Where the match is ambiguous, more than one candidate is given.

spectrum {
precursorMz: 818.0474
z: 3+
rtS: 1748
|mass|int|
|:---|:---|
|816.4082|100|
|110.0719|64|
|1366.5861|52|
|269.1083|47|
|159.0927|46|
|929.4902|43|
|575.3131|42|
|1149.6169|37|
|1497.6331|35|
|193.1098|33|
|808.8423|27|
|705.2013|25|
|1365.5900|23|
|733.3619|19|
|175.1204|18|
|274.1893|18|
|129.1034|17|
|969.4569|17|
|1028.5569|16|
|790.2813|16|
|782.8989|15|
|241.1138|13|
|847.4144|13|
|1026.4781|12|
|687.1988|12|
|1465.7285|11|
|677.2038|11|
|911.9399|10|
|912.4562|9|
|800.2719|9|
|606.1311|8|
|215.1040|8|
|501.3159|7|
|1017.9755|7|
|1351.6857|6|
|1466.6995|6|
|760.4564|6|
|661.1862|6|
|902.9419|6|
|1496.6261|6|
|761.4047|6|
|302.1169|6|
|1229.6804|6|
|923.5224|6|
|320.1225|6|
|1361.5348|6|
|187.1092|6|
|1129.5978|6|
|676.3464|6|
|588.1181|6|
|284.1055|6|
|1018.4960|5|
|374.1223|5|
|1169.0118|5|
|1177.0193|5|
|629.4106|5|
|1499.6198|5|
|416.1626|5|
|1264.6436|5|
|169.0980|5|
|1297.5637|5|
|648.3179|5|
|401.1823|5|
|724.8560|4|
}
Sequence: VDWNDEEVNSDPEYMKNLVR
Estimated probability: 99%
Calculated mass: 2451.1013 Da
Mass error: +7.8 ppm
Intensity explained: 35%
Cleavages seen: 17 of 19
Protein: Phosphoenolpyruvate synthase (C3Y92_12885, A0A4P6HLI7)
Location: 103-122
Precursor neutral mass: 2451.120 Da
Stretches of unproven order: P12-E13, N17-L18
Interpreted peaks:
y1+	175.12
y2+	274.19
y4+	501.32
y5+	629.41
y6+	760.46
y7+	923.52
y9+	1149.62
y9++	575.31
y10+	1264.64
y11+	1351.69
y11++	676.35
y12+	1465.73
y12++	733.36
y13++	782.90
y14++	847.41
y15++	911.94
y16++	969.46
y17++	1026.48
y19++	1177.02
b2+	215.10
b3+	401.18
y12-NH3++	724.86
y15-H2O++	902.94
y17-NH3++	1017.98
a2+	187.11
internal DEE	374.12
internal DWN	416.16
imm W	159.09

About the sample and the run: Conditions of this sample: material: cells; genotype: wild type; treatment: electron donor: ethanol; dose: 20 mM; medium: sulfate basal medium with cobalt and vitamin B12; time: mid-exponential phase. Digestion enzyme: trypsin. The peptide ions were fragmented by HCD; the mass spectrometer was Orbitrap Exploris 480.